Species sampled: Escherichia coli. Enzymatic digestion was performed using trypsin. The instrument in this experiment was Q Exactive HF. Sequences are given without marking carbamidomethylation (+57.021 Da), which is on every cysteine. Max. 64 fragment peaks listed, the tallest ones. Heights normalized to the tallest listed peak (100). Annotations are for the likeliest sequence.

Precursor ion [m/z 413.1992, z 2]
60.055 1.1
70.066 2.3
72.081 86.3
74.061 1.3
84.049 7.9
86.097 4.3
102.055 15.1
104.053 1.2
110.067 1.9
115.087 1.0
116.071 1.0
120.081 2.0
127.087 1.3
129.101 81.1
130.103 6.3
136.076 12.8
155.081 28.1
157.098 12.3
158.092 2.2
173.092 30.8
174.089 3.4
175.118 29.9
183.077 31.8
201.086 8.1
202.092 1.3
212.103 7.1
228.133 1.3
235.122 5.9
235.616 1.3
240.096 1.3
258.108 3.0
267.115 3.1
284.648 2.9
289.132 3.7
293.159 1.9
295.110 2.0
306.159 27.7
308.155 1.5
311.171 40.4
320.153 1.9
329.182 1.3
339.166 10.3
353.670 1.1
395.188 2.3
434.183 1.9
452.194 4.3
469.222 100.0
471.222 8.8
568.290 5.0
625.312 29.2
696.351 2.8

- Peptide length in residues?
  The peptide is 7 residues long.

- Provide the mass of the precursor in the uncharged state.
  By the relation M = (m/z − 1.00728) × 2, M is 824.384 Da.

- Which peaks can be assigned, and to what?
  y1 +R at 175.118, y2 +M at 306.159, y3 +Y at 469.222, y4 +V at 568.290, y4²⁺ at 284.648, y5 +G at 625.312, y6 +A at 696.351, b2 +EA at 201.086, b3 +G at 258.108, y1-NH3 at 158.092, y2-NH3 at 289.132, y3-NH3 at 452.194, b2-H2O at 183.077, b3-H2O at 240.096, b4-H2O at 339.166, a1 at 102.055, a2 at 173.092, int(GV-CO) at 129.101, int(GV) at 157.098, int(AGV) at 228.133, int(YM-CO) at 267.115, int(YM) at 295.110, immonium V at 72.081, immonium M at 104.053, immonium Y at 136.076, int(GV-CO) 13C at 130.103, b2 13C at 202.092

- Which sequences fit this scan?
  EAGVYMR - 99%

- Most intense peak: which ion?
  m/z 469.222 is identified as y3, representing the last 3 residues (YMR), charge 1+.

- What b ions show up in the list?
  b2 and b3.